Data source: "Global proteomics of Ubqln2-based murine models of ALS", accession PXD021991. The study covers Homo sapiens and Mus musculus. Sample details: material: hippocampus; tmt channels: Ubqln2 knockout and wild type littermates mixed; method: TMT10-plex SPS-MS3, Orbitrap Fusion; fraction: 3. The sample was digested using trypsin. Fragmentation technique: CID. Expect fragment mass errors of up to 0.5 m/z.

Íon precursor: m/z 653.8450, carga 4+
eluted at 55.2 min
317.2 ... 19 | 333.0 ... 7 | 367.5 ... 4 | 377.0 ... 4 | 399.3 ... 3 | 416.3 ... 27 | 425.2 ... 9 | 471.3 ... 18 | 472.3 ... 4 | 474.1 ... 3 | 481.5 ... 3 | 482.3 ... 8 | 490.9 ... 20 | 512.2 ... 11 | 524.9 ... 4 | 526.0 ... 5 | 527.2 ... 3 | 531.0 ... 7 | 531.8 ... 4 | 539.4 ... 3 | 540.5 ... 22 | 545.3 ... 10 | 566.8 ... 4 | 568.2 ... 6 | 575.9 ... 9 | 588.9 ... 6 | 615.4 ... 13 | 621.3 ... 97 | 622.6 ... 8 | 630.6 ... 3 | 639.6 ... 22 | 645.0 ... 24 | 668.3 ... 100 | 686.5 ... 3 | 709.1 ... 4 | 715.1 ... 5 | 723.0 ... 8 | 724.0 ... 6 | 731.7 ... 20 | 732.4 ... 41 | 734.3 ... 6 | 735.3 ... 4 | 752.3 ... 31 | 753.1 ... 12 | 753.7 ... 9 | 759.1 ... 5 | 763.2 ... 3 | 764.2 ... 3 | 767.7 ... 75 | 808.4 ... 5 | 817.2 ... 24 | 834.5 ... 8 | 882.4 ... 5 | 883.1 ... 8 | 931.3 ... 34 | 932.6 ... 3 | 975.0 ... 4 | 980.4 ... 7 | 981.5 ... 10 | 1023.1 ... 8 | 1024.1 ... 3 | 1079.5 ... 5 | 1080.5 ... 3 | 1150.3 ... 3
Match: (+229.16)-SPGPPSPMVAQGTQTPHRPSTPR
Confidence: 99%
PTMs: a TMT 6/10/11-plex tag on the N-terminus
Matched intensity: 63%
Backbone bonds with an ion: 7 of 22
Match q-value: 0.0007
Organism: Mus musculus
Measured neutral mass: 2611.351 Da
Order taken from the database: P2-G3, P5-S6, P7-M8, Q11-R23
Peak identities:
317.2 ... 19 <b1> | 333.0 ... 7 <?> | 367.5 ... 4 <?> | 377.0 ... 4 <?> | 399.3 ... 3 <?> | 416.3 ... 27 <?> | 425.2 ... 9 <?> | 471.3 ... 18 <b3> | 472.3 ... 4 <b3 M+1> | 474.1 ... 3 <?> | 481.5 ... 3 <?> | 482.3 ... 8 <?> | 490.9 ... 20 <b8 2+> | 512.2 ... 11 <y14 3+> | 524.9 ... 4 <?> | 526.0 ... 5 <?> | 527.2 ... 3 <?> | 531.0 ... 7 <?> | 531.8 ... 4 <?> | 539.4 ... 3 <?> | 540.5 ... 22 <?> | 545.3 ... 10 <y15 3+> | 566.8 ... 4 <?> | 568.2 ... 6 <b4> | 575.9 ... 9 <b10 2+> | 588.9 ... 6 <?> | 615.4 ... 13 <?> | 621.3 ... 97 <y17 3+> | 622.6 ... 8 <?> | 630.6 ... 3 <?> | 639.6 ... 22 <y11 2+ or b11 2+> | 645.0 ... 24 <?> | 668.3 ... 100 <b12 2+ or y12 2+> | 686.5 ... 3 <?> | 709.1 ... 4 <?> | 715.1 ... 5 <?> | 723.0 ... 8 <?> | 724.0 ... 6 <?> | 731.7 ... 20 <y13 2+> | 732.4 ... 41 <?> | 734.3 ... 6 <?> | 735.3 ... 4 <?> | 752.3 ... 31 <b6> | 753.1 ... 12 <b6 M+1> | 753.7 ... 9 <?> | 759.1 ... 5 <?> | 763.2 ... 3 <?> | 764.2 ... 3 <?> | 767.7 ... 75 <y14 2+> | 808.4 ... 5 <?> | 817.2 ... 24 <y15 2+> | 834.5 ... 8 <?> | 882.4 ... 5 <?> | 883.1 ... 8 <?> | 931.3 ... 34 <y17 2+> | 932.6 ... 3 <?> | 975.0 ... 4 <?> | 980.4 ... 7 <b8> | 981.5 ... 10 <?> | 1023.1 ... 8 <y19 2+> | 1024.1 ... 3 <?> | 1079.5 ... 5 <b9> | 1080.5 ... 3 <b9 M+1> | 1150.3 ... 3 <?>